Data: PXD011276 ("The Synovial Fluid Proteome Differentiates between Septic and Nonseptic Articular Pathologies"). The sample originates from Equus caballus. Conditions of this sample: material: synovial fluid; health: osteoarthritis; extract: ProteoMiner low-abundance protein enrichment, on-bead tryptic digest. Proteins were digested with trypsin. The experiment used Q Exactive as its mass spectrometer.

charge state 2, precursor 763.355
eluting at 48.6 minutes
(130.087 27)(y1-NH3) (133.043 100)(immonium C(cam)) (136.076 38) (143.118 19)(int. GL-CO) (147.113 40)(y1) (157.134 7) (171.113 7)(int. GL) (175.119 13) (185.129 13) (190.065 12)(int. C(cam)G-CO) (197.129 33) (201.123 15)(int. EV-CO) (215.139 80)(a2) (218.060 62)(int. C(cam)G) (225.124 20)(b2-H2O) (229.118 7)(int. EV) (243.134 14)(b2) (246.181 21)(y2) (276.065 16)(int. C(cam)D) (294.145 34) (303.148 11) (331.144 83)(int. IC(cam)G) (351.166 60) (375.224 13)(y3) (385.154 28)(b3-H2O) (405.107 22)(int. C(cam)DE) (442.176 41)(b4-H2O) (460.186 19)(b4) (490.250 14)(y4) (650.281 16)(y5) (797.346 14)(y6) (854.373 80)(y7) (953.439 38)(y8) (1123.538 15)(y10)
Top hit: EIC(cam)GLVGFC(cam)DEVK (prob. 99%)
Monoisotopic mass: 1524.6953 Da; Intensity explained: 80%; Bond coverage: 11 of 12; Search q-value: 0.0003; Protein's organism: Equus caballus; Precursor neutral mass: 1524.695 Da; Order not fixed by the main ion series: E1-I2